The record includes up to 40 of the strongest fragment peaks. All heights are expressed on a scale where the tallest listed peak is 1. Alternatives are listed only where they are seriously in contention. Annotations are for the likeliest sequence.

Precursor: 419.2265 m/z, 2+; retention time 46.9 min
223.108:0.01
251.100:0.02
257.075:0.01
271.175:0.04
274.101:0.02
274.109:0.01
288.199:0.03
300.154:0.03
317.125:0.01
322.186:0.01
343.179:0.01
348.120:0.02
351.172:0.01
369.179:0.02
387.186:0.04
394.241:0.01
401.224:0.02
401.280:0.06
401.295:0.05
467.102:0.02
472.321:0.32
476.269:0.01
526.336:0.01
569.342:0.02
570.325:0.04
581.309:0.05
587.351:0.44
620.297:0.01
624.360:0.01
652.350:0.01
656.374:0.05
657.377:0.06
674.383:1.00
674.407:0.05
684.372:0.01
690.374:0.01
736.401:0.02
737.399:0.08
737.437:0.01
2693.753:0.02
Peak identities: 288.199 y2, 401.280 y3, 472.321 y4, 587.351 y5, 674.383 y6, 251.100 b2, 271.175 y2-NH3, 569.342 y5-H2O, 570.325 y5-NH3, 656.374 y6-H2O, 348.120 b3-H2O, 223.108 a2, 274.101 internal SDA, 300.154 internal DAL, 387.186 internal SDAL
Top candidate: YSDALLR
Reliability: almost certain
Runners-up: nothing close
Mods: none
Calculated monoisotopic mass: 836.4392 Da
Mass error: -0.9 ppm
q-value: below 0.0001
Species: Schizosaccharomyces pombe
Measured neutral mass: 836.438 Da
Order taken from the database: L6-R7

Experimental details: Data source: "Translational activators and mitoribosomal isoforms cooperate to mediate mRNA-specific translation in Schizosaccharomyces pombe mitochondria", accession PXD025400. Taxon: Schizosaccharomyces pombe 927. Sample conditions: material: mitochondria; extract: anti-cMyc immunoprecipitate. Proteolysis was carried out with trypsin. MS instrument: timsTOF Pro.